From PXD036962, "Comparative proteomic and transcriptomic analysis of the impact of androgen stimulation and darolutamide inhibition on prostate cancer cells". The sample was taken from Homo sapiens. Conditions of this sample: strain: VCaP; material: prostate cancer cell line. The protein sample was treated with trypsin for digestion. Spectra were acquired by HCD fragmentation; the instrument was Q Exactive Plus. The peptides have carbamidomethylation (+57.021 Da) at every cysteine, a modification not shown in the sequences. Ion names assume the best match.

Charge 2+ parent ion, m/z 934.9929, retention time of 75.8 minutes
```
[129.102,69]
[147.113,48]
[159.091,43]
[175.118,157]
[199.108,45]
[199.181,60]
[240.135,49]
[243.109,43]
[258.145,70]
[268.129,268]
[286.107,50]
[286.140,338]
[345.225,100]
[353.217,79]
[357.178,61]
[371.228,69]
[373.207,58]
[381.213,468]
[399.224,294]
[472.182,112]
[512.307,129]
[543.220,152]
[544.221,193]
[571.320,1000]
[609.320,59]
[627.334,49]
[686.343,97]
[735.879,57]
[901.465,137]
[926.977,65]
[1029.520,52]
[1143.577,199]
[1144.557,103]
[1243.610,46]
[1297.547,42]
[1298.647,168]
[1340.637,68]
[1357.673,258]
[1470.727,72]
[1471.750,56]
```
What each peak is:
ion	m/z
y1 +R	175.118
y3 +GL	345.225
y5 +PE	571.320
y6 +D	686.343
y8 +SK	901.465
y9 +Q	1029.520
y10 +N	1143.577
y12 +DV	1357.673
y13^2+ +I	735.879
b2 +[Formyl]-IG	199.108
b3 +S	286.140
b4 +L	399.224
b5 +I	512.307
b6 +D	627.334
b12	1298.647
y12-17	1340.637
b3-18	268.129
b4-18	381.213
b6-18	609.320
a3	258.145
a4	371.228
internal NQ	243.109
Putative peptide: [Formyl]-IGSLIDVNQSKDPEGLR - fairly confident, 85%
PTMs: formylation on the N-terminus
Chemical formula: C79H133N23O29
Precursor mass error: +3.9 ppm
Share of listed intensity explained: 75%
Backbone bonds with an ion: 12 of 16
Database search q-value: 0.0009
Neutral mass: 1867.971 Da